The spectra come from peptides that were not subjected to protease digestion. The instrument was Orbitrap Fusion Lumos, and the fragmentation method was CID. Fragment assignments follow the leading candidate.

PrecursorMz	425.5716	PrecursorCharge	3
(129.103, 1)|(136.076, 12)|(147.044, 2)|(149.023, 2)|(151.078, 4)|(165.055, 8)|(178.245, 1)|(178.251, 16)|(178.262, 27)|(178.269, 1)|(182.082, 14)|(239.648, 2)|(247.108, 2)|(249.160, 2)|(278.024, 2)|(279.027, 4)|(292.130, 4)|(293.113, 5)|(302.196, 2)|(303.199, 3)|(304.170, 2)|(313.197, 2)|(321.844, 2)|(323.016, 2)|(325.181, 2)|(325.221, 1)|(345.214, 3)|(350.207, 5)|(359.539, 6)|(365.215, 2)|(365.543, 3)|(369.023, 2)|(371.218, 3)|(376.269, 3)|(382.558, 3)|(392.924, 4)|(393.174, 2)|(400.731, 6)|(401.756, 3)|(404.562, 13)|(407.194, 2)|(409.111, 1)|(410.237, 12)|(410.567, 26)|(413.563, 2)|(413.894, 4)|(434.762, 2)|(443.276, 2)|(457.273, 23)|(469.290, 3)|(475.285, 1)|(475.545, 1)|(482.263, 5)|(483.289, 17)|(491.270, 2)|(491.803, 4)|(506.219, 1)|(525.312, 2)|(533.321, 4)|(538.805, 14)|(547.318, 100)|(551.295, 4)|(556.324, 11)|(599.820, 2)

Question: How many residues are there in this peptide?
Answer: Number of residues: 9.

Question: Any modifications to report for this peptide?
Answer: No, there is none to report.

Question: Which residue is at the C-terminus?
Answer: Tyrosine, symbol Y.

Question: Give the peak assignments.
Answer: Y immonium = 136.08 | y1 = 182.08 | y2-H2O = 292.13 | y2-NH3 = 293.11 | b5++ = 345.21 | b6++ = 401.76 | b7++ = 483.29 | b4 = 533.32 | b8-NH3++ = 538.81 | b8++ = 547.32 | y8-NH3++ = 551.30

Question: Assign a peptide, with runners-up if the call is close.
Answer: RTFKRLYQY
Certainty: very high

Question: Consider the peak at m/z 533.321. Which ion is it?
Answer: The peak at m/z 533.321 is the ion b4, which here means the first 4 residues (RTFK), charge 1+.

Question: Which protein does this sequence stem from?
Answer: General transcription factor 3C polypeptide 1 (GTF3C1, Q12789), residues 288 to 296.

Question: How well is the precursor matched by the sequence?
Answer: The m/z calculates to 425.5717, so the error is -0.1 ppm.